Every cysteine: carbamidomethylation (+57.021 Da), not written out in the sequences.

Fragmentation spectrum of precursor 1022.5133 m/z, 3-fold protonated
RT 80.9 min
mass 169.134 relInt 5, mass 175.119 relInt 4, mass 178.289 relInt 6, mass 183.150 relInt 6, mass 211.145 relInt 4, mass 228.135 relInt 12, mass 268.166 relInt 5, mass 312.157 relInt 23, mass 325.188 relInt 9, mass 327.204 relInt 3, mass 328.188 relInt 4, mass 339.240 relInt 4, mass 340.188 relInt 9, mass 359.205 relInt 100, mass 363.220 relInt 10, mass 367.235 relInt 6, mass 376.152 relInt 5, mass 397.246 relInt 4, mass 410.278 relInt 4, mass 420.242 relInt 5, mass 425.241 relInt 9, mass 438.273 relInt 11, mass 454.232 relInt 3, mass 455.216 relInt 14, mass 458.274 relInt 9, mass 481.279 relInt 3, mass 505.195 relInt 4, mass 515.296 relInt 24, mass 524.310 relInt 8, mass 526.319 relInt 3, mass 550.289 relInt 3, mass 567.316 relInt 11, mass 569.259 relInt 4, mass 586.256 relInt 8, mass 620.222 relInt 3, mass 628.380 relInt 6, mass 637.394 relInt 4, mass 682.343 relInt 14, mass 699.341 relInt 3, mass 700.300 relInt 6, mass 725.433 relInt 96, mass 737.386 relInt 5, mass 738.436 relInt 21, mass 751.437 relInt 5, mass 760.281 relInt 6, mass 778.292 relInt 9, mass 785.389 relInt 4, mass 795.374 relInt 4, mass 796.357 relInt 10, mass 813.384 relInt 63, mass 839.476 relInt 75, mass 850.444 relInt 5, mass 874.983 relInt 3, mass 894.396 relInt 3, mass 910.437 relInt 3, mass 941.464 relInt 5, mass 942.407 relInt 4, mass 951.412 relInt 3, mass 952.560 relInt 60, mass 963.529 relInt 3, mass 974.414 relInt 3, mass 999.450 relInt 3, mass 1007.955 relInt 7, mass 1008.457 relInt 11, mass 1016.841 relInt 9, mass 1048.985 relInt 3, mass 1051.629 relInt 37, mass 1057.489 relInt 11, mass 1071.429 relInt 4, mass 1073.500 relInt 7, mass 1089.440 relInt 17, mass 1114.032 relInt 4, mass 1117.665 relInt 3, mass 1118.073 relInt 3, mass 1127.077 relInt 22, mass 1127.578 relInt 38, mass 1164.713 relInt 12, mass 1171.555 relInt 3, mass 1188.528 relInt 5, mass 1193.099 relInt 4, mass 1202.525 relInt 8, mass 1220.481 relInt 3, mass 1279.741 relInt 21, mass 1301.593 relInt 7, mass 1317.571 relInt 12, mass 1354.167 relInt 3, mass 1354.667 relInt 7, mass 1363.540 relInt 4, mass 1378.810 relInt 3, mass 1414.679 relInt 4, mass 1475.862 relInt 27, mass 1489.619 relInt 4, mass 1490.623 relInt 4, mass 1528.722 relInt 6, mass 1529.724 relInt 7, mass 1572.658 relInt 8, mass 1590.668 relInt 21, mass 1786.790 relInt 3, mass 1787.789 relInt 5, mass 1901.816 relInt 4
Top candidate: INPIEDMPYDEN[Deamidated]GTPVDIVLNPLGVPSR - good, 95%
Mods: deamidation on N12
Calculated mass: 3064.5063 Da
Bond coverage: 24 of 27
Species: Escherichia coli
Precursor neutral mass: 3064.518 Da
Order not shown by the fragments: I1-N2, N12-G13, P26-S27
Matched peaks:
y3 359.205
y7 725.433
y8 839.476
b7 813.384
y9 952.560
y21++ M+1 1127.578
y10 1051.629
y14 1475.862
y5 515.296
internal PVD 312.157
y21++ 1127.077
y12 1279.741
b14 1590.668
y14++ 738.436
internal PIED 455.216
b6 682.343
b11 1317.571
b2 228.135
y11 1164.713
b5 567.316
b4 438.273
y7++ 363.220
b7-NH3 796.357
b3 325.188
y4 458.274
internal PVDI 425.241
internal PIE 340.188
prec-NH3+++ 1016.841
internal PIEDM 586.256
internal PVDIV 524.310
b14-H2O 1572.658
b9 1073.500
internal PI-CO 183.150
internal PLGV 367.235
y6 628.380
internal PLG 268.166
b10 1188.528
internal PYD 376.152
y8++ 420.242
b16 M+1 1787.789
internal PI 211.145
b7-H2O 795.374
y1 175.119
b13 M+1 1490.623
b13 1489.619
a7 785.389
internal VDI 328.188
b17 1901.816
a4 410.278
internal PYDE 505.195
internal PVDIVL 637.394
internal NPIE 454.232
internal VLN 327.204
b8 910.437
internal PYDEN[Deamidated] 620.222
y21-H2O++ 1118.073
y10++ 526.319
y13 1378.810
b16 1786.790
y17++ 874.983
b5-NH3 550.289

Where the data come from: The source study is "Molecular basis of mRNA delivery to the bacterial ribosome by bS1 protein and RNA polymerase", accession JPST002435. The sample is from Escherichia coli. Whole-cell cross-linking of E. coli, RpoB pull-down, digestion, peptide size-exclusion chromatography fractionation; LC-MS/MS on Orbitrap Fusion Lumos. The sample: fraction: peptide SEC fraction 6. Protein digestion was performed with trypsin. MS2 spectra: HCD, acquired on Orbitrap Fusion Lumos.